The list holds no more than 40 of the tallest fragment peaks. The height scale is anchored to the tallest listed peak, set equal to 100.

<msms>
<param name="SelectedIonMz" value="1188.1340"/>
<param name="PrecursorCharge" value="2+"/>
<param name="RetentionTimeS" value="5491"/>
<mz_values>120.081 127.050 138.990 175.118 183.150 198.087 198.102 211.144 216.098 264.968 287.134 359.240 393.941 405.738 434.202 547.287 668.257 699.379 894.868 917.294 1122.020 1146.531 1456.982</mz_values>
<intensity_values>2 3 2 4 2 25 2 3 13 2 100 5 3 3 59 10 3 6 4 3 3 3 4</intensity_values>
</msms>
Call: (+43.01)-TAAFLLPILSQIYSDGPGEALR
Certainty: 40%
Observed mass: 2374.253 Da
Peak labels: 120.081 -> immonium F; 175.118 -> y(1); 183.150 -> int LP-CO; 198.087 -> b(2)-H2O; 211.144 -> int LP; 216.098 -> b(2); 287.134 -> b(3); 359.240 -> y(3); 434.202 -> b(4); 547.287 -> b(5); 699.379 -> y(7)

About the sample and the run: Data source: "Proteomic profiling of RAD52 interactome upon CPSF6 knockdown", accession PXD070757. Sample organism: Homo sapiens. Digestion: trypsin. Spectra from Q Exactive, fragmentation method HCD.